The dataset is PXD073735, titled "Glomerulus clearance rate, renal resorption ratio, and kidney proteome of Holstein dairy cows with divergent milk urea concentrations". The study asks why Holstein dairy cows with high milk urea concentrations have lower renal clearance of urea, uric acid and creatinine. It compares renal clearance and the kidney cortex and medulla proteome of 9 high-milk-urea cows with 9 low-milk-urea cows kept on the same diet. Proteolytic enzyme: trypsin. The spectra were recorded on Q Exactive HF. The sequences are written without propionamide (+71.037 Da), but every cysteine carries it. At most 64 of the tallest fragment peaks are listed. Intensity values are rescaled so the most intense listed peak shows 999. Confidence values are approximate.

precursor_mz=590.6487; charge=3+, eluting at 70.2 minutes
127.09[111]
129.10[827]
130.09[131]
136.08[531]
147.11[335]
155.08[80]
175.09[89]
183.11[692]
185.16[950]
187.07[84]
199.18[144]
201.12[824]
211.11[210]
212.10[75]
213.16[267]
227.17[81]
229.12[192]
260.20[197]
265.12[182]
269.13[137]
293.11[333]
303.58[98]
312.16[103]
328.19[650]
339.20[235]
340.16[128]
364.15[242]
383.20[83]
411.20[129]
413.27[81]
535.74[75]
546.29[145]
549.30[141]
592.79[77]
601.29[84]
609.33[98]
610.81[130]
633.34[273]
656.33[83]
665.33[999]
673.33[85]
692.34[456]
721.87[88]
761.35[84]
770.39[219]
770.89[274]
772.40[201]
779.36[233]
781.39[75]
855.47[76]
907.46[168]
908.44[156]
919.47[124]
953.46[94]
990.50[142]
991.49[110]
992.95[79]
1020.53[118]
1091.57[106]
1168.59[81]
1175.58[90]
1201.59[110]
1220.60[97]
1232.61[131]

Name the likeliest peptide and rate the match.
{"VIDLPGGGAAFVM[+15.9949]EHLK": "99%"}

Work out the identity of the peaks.
  665.33 y13++
  185.16 a2+
  129.10 y1-H2O+
  328.19 b3+
  147.11 y1+
  770.89 y15-H2O++ isotope
  633.34 y13-CH4SO++
  213.16 b2+
  770.39 y15-H2O++
  772.40 y6+
  260.20 y2+
  990.50 y8+
  269.13 internal PGGG
  130.09 y1-NH3+
  1232.61 y12+
  411.20 internal PGGGAA
  340.16 internal PGGGA
  919.47 y7+
  1175.58 y11+
  721.87 y14++
  673.33 y5+
  656.33 y13-H2O++
  855.47 y7-CH4SO+
  212.10 internal PGG

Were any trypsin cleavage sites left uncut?
Zero.